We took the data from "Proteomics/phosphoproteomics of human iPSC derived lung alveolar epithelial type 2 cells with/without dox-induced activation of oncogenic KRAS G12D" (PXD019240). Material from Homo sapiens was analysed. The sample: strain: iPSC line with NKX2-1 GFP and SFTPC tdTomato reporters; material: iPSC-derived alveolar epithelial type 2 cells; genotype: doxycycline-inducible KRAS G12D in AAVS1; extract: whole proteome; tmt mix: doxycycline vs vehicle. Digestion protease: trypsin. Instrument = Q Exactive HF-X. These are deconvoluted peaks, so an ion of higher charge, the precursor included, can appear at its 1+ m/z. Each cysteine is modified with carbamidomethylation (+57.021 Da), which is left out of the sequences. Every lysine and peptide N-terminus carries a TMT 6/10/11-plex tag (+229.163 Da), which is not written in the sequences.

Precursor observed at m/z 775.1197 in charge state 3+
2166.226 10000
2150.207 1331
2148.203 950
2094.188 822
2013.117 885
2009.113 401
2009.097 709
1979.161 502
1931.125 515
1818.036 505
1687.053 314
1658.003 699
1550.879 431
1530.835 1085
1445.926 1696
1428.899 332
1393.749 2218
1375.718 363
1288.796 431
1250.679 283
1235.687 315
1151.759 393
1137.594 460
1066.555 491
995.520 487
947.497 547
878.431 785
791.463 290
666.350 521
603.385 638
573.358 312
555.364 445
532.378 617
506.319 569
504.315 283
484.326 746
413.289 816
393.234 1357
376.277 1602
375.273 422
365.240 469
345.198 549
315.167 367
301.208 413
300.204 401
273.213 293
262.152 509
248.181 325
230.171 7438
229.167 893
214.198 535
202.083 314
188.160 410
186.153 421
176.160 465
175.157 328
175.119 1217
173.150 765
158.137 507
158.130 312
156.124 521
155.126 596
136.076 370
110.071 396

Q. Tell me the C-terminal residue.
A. The residue is arginine (R).

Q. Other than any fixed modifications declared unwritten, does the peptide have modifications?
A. No modification to report.

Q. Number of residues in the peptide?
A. 13 amino acid residues.

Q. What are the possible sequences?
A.
#1 YICPDKINSIEKR	99%

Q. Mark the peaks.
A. 136.076 [immonium Y] | 175.119 [y1+] | 230.171 [cleaved tag] | 365.240 [a1+] | 393.234 [b1+] | 506.319 [b2+] | 532.378 [y2+] | 666.350 [b3+] | 878.431 [b5+] | 1235.687 [b6+] | 1428.899 [y8-NH3+] | 1445.926 [y8+] | 1658.003 [y10+] | 1818.036 [y11+] | 1931.125 [y12+]

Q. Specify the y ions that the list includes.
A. y1, y2, y8, y10, y11 and y12.

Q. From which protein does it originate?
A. E3 ubiquitin-protein ligase DTX3L (DTX3L, Q8TDB6), residues 248 to 260.

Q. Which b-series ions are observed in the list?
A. b1, b2, b3, b5 and b6.